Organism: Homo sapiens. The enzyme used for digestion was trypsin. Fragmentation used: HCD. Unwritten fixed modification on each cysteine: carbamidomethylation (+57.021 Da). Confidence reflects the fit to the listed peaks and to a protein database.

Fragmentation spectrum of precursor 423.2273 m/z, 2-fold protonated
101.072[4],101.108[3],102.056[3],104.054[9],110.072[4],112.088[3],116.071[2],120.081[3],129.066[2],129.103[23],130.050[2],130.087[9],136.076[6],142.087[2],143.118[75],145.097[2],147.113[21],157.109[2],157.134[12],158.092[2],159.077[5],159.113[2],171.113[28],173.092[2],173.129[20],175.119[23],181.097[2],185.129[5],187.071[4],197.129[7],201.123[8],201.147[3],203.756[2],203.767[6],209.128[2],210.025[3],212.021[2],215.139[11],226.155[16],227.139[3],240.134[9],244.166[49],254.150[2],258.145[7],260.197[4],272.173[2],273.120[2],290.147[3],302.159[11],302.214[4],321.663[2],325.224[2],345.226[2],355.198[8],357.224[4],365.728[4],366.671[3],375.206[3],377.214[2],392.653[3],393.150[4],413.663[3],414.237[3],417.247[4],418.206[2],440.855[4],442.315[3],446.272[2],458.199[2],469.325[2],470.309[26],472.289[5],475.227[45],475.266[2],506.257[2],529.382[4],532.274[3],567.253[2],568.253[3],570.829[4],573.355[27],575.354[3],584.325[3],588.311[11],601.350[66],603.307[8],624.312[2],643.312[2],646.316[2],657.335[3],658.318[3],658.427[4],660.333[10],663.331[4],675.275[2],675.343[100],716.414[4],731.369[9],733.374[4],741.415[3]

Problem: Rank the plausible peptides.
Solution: AVSLGQDR (prob. 99%)

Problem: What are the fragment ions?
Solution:
y1 175.119
y2 290.147
y3 418.206
y4 475.227
y5 588.311
y6 675.343
b2 171.113
b3 258.145
y1-H2O 157.109
y1-NH3 158.092
y2-NH3 273.120
y4-NH3 458.199
y6-H2O 657.335
y6-NH3 658.318
b3-H2O 240.134
a2 143.118
immonium Q 101.072
immonium R-NH3 112.088
Another precursor seems to contribute: RVTIMPK [z=2] - y1 147.113, y2 244.166, b3 357.224, y3 375.206, b4 470.309, b5 601.350